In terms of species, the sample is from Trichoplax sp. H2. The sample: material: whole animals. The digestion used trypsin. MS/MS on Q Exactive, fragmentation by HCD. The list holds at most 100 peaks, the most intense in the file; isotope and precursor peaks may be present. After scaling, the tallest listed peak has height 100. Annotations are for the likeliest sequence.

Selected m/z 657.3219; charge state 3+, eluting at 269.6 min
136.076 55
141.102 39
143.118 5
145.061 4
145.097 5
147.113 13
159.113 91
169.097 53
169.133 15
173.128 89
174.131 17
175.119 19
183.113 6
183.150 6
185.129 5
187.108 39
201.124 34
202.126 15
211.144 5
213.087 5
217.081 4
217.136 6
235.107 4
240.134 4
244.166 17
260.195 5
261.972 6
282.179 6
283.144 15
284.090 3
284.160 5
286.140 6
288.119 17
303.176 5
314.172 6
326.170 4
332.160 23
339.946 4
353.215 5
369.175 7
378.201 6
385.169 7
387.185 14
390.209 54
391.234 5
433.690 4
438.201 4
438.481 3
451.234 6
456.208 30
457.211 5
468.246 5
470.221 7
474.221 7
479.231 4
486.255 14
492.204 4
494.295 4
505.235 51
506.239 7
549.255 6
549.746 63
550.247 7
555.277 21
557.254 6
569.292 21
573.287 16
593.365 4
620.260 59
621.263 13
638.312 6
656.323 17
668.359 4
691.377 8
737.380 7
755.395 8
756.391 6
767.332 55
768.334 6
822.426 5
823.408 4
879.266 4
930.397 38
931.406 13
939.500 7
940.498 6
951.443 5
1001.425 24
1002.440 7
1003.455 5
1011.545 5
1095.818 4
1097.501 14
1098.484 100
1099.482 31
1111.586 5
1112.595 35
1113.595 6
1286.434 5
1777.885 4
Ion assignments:
175.12 → y1
303.18 → y2
390.21 → y3
505.24 → y4
620.26 → y5
767.33 → y6
930.40 → y7
1001.43 → y8
1098.48 → y9
549.75 → y9^2+
187.11 → b2
474.22 → b5
573.29 → b6
169.10 → b2-H2O
385.17 → b4-H2O
456.21 → b5-H2O
555.28 → b6-H2O
755.40 → b8-H2O
159.11 → a2
173.13 → internal-VT-CO
183.11 → internal-VT-H2O
201.12 → internal-VT
217.08 → internal-TD
235.11 → internal-AY
286.14 → internal-DAV
288.12 → internal-TDA
332.16 → internal-PAY
387.19 → internal-VTDA
479.23 → internal-PAYF
136.08 → imm Y
174.13 → internal-VT-CO isotope
457.21 → b5-H2O isotope
506.24 → y4 isotope
550.25 → y9^2+ isotope
621.26 → y5 isotope
768.33 → y6 isotope
931.41 → y7 isotope
1099.48 → y9 isotope
Hits: {"SVTDAVVTVPAYFN(deam)DSQR": 0.99}
Elemental formula: C86H132N22O31
Monoisotopic mass: 1968.9429 Da
Error: +0.5 ppm
Explained intensity: 70%
Backbone bonds with an ion: 12 of 17
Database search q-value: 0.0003
Observed mass: 1968.944 Da